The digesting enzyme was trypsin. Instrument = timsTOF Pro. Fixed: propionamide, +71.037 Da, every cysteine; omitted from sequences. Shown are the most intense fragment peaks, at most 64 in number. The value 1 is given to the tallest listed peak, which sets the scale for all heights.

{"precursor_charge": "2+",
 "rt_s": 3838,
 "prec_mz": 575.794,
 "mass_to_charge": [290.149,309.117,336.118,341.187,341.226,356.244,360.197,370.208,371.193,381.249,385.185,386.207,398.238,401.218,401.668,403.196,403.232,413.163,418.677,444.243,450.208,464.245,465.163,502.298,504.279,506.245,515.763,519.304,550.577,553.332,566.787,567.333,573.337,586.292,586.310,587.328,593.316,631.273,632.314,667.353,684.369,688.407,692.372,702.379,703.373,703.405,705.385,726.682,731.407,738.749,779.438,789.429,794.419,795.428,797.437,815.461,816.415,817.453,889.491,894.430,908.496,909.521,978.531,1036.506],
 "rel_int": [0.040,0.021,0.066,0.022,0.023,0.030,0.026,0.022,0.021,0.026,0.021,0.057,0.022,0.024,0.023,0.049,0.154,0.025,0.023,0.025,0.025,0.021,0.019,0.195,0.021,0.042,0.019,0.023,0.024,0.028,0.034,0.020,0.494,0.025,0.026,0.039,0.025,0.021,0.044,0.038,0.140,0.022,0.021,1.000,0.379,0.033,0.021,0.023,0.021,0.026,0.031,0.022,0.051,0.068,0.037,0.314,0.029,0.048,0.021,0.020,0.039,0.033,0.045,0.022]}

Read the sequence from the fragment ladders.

Precursor at m/z 575.794 and 2+, hence neutral mass 1149.573 Da.

In the y series, reading runs from the C-terminus and begins at water plus a proton (19.018):
y2 290.149: +271.131 = possibly D + R
y3 403.232: +113.083 = L/I
y4 502.298: +99.066 = V
y5 573.337: +71.039 = A
y6 702.379: +129.042 = E
y7 815.461: +113.082 = L/I
y8 978.531: +163.070 = Y
What remains between the final y ion and the whole peptide (MH+)? 172.05 = possibly D + G

These steps get as far as {172.05}YLEAVL{271.131}, leaving the gaps open. Any L could be I.

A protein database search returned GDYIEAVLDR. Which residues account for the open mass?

Gap 172.05 -> GD (172.048)
Gap 271.131 -> DR (271.128)
Total: 1149.567 Da calculated, 1149.573 Da from the precursor.

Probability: 99%
Fragment annotation: y2 at 290.149; y3 at 403.232; y4 at 502.298; y5 at 573.337; y6 at 702.379; y7 at 815.461; y8 at 978.531; b3 at 336.118; y3-NH3 at 386.207; y6-H2O at 684.369; y7-H2O at 797.437; b6-H2O at 631.273; prec-H2O 2+ at 566.787